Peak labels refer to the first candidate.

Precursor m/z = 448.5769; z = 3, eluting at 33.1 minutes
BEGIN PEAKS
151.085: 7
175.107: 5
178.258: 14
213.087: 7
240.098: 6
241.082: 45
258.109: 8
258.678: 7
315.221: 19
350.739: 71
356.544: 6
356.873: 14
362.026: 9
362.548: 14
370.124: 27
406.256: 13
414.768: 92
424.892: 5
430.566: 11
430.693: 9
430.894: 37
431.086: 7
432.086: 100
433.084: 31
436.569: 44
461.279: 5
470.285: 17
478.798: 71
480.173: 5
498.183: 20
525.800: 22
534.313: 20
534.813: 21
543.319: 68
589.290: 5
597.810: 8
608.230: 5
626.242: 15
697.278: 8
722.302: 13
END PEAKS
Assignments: 240.098 -> internal EQ-H2O, 241.082 -> b2-H2O+, 258.109 -> internal EQ, 258.678 -> y4++, 315.221 -> y5++, 350.739 -> y6++, 362.548 -> y9+++, 370.124 -> b3-H2O+, 406.256 -> y7-NH3++, 414.768 -> y7++, 470.285 -> y8-NH3++, 478.798 -> y8++, 498.183 -> b4-H2O+, 534.313 -> y9-H2O++, 534.813 -> y9-H2O++ isotope, 543.319 -> y9++, 597.810 -> b10-H2O++, 626.242 -> b5-H2O+, 697.278 -> b6-H2O+
Putative IDs:
1. EEEQQALQKKL [0.99]
Chemical formula: C57H98N16O21
Monoisotopic mass: 1342.7092 Da
Matched intensity: 60%
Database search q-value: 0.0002
Protein: Tropomyosin beta chain (TPM2, P07951)
Precursor neutral mass: 1342.709 Da
Order not shown by the fragments: Q8-L11

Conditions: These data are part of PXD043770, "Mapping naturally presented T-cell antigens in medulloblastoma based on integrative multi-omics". Origin (species): Homo sapiens. Immunopeptidomics atlas of medulloblastoma: HLA class I and class II peptides were immunoprecipitated from tumors of patients and sequenced by LC-MS/MS to find tumor-associated antigens, compared against a benign immunopeptidome database and integrated with transcriptomic and epigenetic data. Each tumor gives HLA class I and, for some, class II eluates, often with repeated injections. Conditions of this sample: material: brain tumor tissue; clinical group: medulloblastoma; extract: HLA class I immunoprecipitation (W6/32). Proteolytic digestion was not part of the sample preparation. Recorded with CID fragmentation (instrument: Orbitrap Fusion Lumos).